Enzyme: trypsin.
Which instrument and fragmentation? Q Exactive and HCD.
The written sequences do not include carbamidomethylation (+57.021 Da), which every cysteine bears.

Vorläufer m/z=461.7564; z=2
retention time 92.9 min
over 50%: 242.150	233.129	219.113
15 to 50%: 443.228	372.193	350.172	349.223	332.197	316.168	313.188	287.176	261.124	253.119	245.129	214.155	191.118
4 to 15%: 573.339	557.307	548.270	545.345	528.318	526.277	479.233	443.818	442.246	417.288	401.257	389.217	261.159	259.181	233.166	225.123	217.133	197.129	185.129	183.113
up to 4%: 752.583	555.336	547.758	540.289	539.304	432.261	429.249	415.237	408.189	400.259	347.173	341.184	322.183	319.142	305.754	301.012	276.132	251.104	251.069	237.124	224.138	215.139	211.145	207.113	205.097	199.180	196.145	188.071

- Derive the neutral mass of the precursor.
  The neutral mass is 921.498 Da, from (m/z − 1.00728) × 2.

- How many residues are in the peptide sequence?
  8 residues long.

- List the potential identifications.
  FAIQIPYA [0.90]

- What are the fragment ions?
  y2 at 253.119, y3 at 350.172, b2 at 219.113, b3 at 332.197, b5 at 573.339, b4-H2O at 442.246, b4-NH3 at 443.228, a2 at 191.118, a5 at 545.345, int AIQ at 313.188